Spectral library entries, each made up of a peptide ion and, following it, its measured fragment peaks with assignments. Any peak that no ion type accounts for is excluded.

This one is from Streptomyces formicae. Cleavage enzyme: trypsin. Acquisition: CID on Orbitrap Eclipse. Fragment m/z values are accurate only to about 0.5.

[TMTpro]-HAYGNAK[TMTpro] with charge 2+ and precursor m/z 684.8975
414.3/2152 = a1+
429.0/1810 = y5++
442.2/6255 = b1+
443.0/466 = b1+ M+1
451.3/2505 = y1+
485.5/282 = a2+
513.3/6250 = b2+
514.3/370 = b2+ M+1
522.3/1869 = y2+
523.2/313 = y2+ M+1
636.4/1707 = y3+
648.3/922 = a3+
658.4/786 = b3-H2O+
675.9/6006 = parent-H2O++
693.5/5142 = y4+
733.4/1066 = b4+
847.5/2103 = b5+
848.4/212 = b5+ M+1
856.5/7036 = y5+
857.4/862 = y5+ M+1
890.5/236 = a6+
910.5/370 = y6-NH3+
918.5/2404 = b6+
919.5/325 = b6+ M+1
927.5/10000 = y6+
928.5/1193 = y6+ M+1
Probability correct: 0.99

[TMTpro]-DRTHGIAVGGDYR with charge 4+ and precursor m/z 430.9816
175.0/637 = y1+
284.1/3284 = y5++
333.6/1869 = y6++
338.1/2959 = y2+
352.9/2620 = b7+++
385.7/8257 = b8+++
404.7/6777 = b9+++
420.3/536 = b1+
453.1/847 = y3+
462.2/2100 = b11+++
492.7/2410 = b6++
510.3/1781 = y4+
511.1/603 = y4+ M+1
528.3/10000 = b7++
567.3/8584 = y5+
568.2/2952 = y5+ M+1
577.9/5635 = b8++
666.3/755 = y6+
667.2/201 = y6+ M+1
Probability correct: 0.99

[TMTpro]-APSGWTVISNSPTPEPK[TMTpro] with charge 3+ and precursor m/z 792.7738
376.2/838 = b1+
387.6/1846 = y4++
451.3/1067 = y1+
486.7/3301 = y6++
502.2/915 = b7++
548.4/7510 = y2+
549.2/1230 = y2+ M+1
558.8/1831 = b8++
587.3/544 = y8++
602.3/818 = b9++
630.9/769 = y9++
677.5/404 = y3+
693.8/1052 = b11-H2O++
702.9/10000 = b11++
774.5/5079 = y4+
803.3/651 = b5+
886.4/561 = b6-H2O+
904.5/589 = b6+
915.5/1422 = b15++
972.6/7809 = y6+
973.6/4858 = y6+ M+1
1003.5/1427 = b7+
1004.6/945 = b7+ M+1
1059.6/597 = y7+
1060.5/446 = y7+ M+1
1116.7/2224 = b8+
1117.7/1628 = b8+ M+1
1203.6/810 = b9+
1260.7/619 = y9+
1317.7/1154 = b10+
1386.7/393 = b11-H2O+
1404.7/2067 = b11+
1602.9/598 = b13+
Probability correct: 0.99

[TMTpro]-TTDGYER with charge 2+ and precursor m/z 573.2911
175.0/457 = y1+
304.2/246 = y2+
406.2/321 = b1+
467.2/313 = y3+
489.3/308 = b2-H2O+
524.3/9961 = y4+
564.3/3535 = parent-H2O++
622.4/10000 = b3+
623.4/220 = b3+ M+1
679.4/803 = b4+
740.3/322 = y6+
842.4/1109 = b5+
971.5/2998 = b6+
972.5/136 = b6+ M+1
Probability correct: 0.99

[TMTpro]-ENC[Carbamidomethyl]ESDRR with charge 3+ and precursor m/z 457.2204
166.0/10000 = y2++
175.1/3386 = y1+
223.6/4656 = y3++
267.1/7067 = y4++
331.2/2877 = y2+
434.3/3909 = b1+
451.6/8211 = parent-H2O+++
533.3/1062 = y4+
548.3/2147 = b2+
549.4/846 = b2+ M+1
598.2/5819 = b7++
708.3/1284 = b3+
837.4/2136 = b4+
838.4/1236 = b4+ M+1
924.4/1832 = b5+
1039.5/7642 = b6+
1040.4/2337 = b6+ M+1
Probability correct: 0.99